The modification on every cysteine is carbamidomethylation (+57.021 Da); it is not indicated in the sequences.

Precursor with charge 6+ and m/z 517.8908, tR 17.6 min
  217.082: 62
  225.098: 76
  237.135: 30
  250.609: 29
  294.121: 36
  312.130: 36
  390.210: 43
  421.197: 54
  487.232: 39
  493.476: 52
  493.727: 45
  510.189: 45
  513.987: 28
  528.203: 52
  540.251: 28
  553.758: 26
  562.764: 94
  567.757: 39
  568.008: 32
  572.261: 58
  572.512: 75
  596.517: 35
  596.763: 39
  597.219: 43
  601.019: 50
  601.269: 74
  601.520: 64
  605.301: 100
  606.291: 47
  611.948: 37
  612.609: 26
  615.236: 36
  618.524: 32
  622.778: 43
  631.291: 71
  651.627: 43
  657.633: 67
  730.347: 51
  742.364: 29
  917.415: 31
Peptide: SSHSESSDSEVHSEASPTHSGHTHSQAGSR (0.90)
Formula: C121H184N44O53
Theoretical neutral mass: 3101.3055 Da
Share of listed intensity explained: 58%
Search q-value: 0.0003
Protein's organism: Homo sapiens
Observed mass: 3101.301 Da
Order not shown by the fragments: S1-H3, S4-E5, S7-V11, S13-S16, P17-T18, S20-T23, S25-Q26, A27-R30
Fragment matches: 605.301 y(6) | 562.764 y(11) 2+ | 225.098 SH internal | 631.291 y(12) 2+ | 657.633 y(19) 3+ | 217.082 SE internal | 421.197 y(12) 3+ | 528.203 b(5) | 730.347 y(14) 2+ | 510.189 b(5)-H2O | 390.210 y(4) | 622.778 y(12)-NH3 2+ | 597.219 b(6)-H2O | 487.232 y(14) 3+ | 611.948 y(18) 3+ | 312.130 b(3) | 615.236 b(6) | 294.121 b(3)-H2O | 917.415 y(18) 2+ | 237.135 VH internal | 742.364 y(7) | 553.758 y(11)-H2O 2+

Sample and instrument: The biological material was derived from Homo sapiens. The sample: material: reconstructed human epidermis. Proteins were proteolysed with trypsin. What were the spectra measured on? Q Exactive HF.